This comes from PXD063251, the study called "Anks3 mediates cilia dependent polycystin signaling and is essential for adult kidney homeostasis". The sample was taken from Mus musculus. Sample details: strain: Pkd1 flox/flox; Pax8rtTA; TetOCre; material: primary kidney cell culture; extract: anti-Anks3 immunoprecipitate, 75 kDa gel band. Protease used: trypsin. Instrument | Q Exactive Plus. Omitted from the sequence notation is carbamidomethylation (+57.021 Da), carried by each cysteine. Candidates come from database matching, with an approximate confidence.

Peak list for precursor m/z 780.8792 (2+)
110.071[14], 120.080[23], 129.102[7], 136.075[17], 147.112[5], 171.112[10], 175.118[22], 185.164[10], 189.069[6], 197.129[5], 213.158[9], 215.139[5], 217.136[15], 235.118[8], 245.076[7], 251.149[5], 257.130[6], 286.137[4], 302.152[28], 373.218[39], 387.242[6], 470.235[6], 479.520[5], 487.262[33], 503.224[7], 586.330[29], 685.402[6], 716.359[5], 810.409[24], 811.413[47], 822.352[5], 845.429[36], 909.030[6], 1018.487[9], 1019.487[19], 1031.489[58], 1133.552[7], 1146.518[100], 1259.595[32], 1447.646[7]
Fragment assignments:
m/z 1146.518: y10
m/z 1031.489: y9
m/z 373.218: y3
m/z 845.429: y7
m/z 487.262: y4
m/z 1259.595: y11
m/z 586.330: y5
m/z 302.152: b3
m/z 175.118: y1
m/z 171.112: b2
m/z 1447.646: y13
m/z 189.069: internal GM
m/z 470.235: y4-NH3
m/z 685.402: y6
m/z 286.137: internal IDG
Top candidate: IGMIDGECVVNPTR
Conf.: 99%
Elemental formula: C64H109N19O22S2; Calculated mass: 1559.7436 Da; Mass error: +0.2 ppm; Explained intensity: 60%; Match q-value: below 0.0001; Protein: Polyribonucleotide nucleotidyltransferase 1, mitochondrial (Pnpt1, Q8K1R3); Residues: 193-206; Measured neutral mass: 1559.744 Da; Order taken from the database: G6-E7, P12-T13